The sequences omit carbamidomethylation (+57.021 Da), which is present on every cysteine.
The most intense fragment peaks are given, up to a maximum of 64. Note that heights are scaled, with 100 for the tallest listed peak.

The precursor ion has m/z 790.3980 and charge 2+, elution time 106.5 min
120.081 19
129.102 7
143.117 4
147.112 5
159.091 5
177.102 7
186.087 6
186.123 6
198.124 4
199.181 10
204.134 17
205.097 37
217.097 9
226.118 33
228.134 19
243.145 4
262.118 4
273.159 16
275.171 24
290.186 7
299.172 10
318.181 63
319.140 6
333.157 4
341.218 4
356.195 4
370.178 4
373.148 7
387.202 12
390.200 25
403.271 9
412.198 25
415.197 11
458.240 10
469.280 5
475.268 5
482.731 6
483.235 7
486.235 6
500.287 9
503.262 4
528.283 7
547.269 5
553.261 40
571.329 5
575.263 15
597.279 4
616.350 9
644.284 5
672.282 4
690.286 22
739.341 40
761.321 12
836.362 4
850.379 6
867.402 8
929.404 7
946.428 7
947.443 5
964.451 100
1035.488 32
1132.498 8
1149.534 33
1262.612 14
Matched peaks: 120.081 = imm F, 129.102 = y1-H2O, 147.112 = y1, 159.091 = imm W, 177.102 = a2, 186.087 = internal-NA, 186.123 = y2-H2O, 198.124 = internal-PQ-CO, 204.134 = y2, 205.097 = b2, 226.118 = internal-PQ, 228.134 = internal-IN, 275.171 = y3, 290.186 = a3, 299.172 = internal-INA, 318.181 = b3, 341.218 = internal-IIN, 390.200 = y4, 412.198 = internal-PQW, 482.731 = y8²⁺, 483.235 = internal-APQW, 528.283 = b5-NH3, 553.261 = y5, 575.263 = y10²⁺, 616.350 = b6, 690.286 = internal-PQWYD, 739.341 = y6, 761.321 = internal-PQWYDA, 850.379 = y7-NH3, 867.402 = y7, 964.451 = y8, 1035.488 = y9, 1132.498 = y10-NH3, 1149.534 = y10, 1262.612 = y11
Proposed sequence: FGIINAPQWYDAGK (near certain)
Chemical formula: C75H106N18O20
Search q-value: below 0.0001
From protein: Chlorophyll a-b binding protein, chloroplastic (GLYMA_04G167900, A0A0R0K962)
Taxon: Glycine max
Measured neutral mass: 1578.781 Da

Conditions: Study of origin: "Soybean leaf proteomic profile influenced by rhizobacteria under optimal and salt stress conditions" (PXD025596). Origin (species): Glycine max. Soybean seeds were inoculated with the rhizobacteria Rhizobium sp. SL42, Hydrogenophaga sp. SL48, or both, with or without Bradyrhizobium japonicum, and grown under optimal or 150 mM NaCl conditions. Leaf proteomes were compared between inoculated and control plants to study growth promotion and salt stress responses. Conditions of this sample: material: leaf; setting: growth chamber, vermiculite; time: 28 days after planting. The digesting enzyme was trypsin. These spectra were measured on Q Exactive HF.